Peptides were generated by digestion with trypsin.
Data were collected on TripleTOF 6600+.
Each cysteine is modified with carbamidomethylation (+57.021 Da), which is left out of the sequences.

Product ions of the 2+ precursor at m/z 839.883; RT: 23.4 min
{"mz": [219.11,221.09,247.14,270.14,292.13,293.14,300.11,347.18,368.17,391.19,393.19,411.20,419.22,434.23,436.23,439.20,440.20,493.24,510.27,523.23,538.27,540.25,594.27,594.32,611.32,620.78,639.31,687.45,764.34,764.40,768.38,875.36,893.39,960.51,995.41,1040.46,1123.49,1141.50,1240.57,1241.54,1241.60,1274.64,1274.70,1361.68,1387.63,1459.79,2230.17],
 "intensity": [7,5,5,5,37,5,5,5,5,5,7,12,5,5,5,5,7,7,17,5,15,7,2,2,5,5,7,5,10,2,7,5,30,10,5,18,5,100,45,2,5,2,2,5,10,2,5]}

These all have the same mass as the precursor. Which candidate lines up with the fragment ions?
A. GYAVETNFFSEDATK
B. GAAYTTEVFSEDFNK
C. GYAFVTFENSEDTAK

Final answer: C, GYAFVTFENSEDTAK.

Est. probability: 99%
Peak identities: y4 = 434.23; y7 = 764.34; y8 = 893.39; y9 = 1040.46; y10 = 1141.50; y11 = 1240.57; y11++ = 620.78; y12 = 1387.63; b2 = 221.09; b3 = 292.13; b4 = 439.20; b5 = 538.27; b6 = 639.31; y8-H2O = 875.36; y10-H2O = 1123.49; b7-H2O = 768.38; a4 = 411.20; a5 = 510.27; a6 = 611.32; int. AF = 219.11; int. FV = 247.14